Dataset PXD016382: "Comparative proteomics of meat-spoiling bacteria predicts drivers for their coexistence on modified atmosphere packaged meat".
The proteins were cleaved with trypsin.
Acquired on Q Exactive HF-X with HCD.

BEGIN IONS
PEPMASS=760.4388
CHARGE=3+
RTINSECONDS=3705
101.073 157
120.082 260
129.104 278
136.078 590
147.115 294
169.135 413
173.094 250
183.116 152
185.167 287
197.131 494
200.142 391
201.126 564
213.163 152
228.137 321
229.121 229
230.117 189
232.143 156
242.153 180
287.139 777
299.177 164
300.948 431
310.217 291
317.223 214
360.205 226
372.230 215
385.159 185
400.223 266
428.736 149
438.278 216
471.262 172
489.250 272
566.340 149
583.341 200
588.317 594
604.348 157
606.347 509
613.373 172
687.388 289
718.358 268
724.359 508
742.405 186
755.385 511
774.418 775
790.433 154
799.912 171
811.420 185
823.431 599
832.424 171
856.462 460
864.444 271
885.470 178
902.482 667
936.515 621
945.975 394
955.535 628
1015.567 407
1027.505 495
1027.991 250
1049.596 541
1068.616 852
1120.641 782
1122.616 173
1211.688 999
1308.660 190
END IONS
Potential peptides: no reliable match
Observed mass: 2278.295 Da